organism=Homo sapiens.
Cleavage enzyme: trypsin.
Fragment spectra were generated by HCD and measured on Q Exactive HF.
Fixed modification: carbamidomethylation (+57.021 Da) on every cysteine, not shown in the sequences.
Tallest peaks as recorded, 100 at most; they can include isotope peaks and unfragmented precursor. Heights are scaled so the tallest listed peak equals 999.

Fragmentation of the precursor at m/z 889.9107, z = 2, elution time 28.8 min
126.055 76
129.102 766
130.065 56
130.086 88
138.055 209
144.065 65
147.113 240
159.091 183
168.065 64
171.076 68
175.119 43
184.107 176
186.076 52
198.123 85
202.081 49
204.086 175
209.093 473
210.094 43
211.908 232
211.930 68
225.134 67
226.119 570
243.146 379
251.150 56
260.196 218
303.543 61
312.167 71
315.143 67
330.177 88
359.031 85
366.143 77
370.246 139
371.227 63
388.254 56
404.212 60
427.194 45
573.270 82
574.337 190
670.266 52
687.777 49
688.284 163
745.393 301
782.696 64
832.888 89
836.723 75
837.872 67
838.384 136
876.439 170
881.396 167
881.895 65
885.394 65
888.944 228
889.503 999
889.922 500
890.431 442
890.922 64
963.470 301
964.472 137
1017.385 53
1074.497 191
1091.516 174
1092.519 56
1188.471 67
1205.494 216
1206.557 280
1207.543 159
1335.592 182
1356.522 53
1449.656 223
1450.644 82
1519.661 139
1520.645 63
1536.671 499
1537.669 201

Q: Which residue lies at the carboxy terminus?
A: Lysine, written K.

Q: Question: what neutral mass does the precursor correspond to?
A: By the relation M = (m/z − 1.00728) × 2, M is 1777.807 Da.

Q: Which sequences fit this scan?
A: NKSNEDQSMGNWQIK
Reliability: near certain

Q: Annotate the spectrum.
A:
y1-H2O: 129.102
y1-NH3: 130.086
y1: 147.113
imm. W: 159.091
int SN: 202.081
b2-H2O: 225.134
b2-NH3: 226.119
b2: 243.146
y2: 260.196
b3-H2O: 312.167
int WQ: 315.143
b3: 330.177
y3-H2O: 370.246
y3-NH3: 371.227
y3: 388.254
b4-NH3: 427.194
b5: 573.270
y4: 574.337
b6-H2O: 670.266
b12-NH3^2: 687.777
b6: 688.284
y6: 745.393
y14^2: 832.888
y7: 876.439
parent-NH3^2: 881.396
parent-NH3^2 iso1: 881.895
y8: 963.470
y8 iso1: 964.472
b9-NH3: 1017.385
y9-NH3: 1074.497
y9: 1091.516
y9 iso1: 1092.519
b11-NH3: 1188.471
b11: 1205.494
y10: 1206.557
y11: 1335.592
y12: 1449.656
y13-NH3: 1519.661
y13: 1536.671
y13 iso1: 1537.669

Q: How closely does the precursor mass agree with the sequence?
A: Using the theoretical m/z of 889.9099, one obtains an error of +0.8 ppm.

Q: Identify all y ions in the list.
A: y1, y2, y3, y4, y6, y7, y8, y9, y10, y11, y12, y13 and y14.

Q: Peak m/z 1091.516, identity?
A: That's y9 at m/z 1091.516, in other words the last 9 residues (QSMGNWQIK), charge 1+.